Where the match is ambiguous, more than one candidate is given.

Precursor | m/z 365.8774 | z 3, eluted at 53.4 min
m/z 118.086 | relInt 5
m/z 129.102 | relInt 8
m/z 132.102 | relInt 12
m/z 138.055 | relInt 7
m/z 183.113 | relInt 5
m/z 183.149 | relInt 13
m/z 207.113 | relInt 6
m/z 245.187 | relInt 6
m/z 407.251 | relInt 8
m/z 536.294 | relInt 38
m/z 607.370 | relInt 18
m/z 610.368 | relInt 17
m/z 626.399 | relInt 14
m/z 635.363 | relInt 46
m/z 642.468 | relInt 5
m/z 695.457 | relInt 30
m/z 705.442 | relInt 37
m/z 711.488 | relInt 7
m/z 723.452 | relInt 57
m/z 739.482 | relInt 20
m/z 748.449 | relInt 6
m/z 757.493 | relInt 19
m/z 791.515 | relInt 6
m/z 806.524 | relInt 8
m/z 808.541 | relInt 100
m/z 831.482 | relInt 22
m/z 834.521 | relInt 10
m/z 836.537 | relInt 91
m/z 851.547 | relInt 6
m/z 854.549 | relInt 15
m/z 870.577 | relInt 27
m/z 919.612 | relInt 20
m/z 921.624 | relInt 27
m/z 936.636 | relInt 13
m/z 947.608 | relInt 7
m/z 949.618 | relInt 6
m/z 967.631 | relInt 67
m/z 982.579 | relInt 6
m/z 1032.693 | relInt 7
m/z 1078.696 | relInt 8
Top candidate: RLHEVLTEV
Reliability: 0.99
Elemental formula: C48H82N14O15 | Theoretical neutral mass: 1094.6084 Da | Share of listed intensity explained: 17% | Cleavages seen: 5 of 8 | Protein: Terminal nucleotidyltransferase 5C (TENT5C, Q5VWP2) | Position in protein: 24-32 | Protein's organism: Homo sapiens | Precursor neutral mass: 1094.610 Da | Order taken from the database: R1-H3, T7-E8
Fragment assignments:
- 118.086: y1
- 407.251: b3
- 536.294: b4
- 635.363: b5
- 748.449: b6
- 831.482: b7-H2O
- 607.370: a5
Probably mixed in: KPLDRKLIL, 3+, precursor 365.91. Ions: y1 132.102, y2 245.187, b5 610.368, y5 642.468, y6 757.493, b7 851.547, y7 870.577, y8 967.631

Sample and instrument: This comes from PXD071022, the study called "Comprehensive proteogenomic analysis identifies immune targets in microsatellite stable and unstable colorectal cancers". The sample was taken from Homo sapiens. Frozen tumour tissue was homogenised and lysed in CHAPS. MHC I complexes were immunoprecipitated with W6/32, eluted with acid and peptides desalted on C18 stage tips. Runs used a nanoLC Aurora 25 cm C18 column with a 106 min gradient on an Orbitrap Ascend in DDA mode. Sample details: material: primary tumor tissue (colon); clinical group: colorectal adenocarcinoma; extract: HLA class I peptides (W6/32 immunoprecipitation). The peptides were measured without protease digestion. Source instrument: Orbitrap Ascend.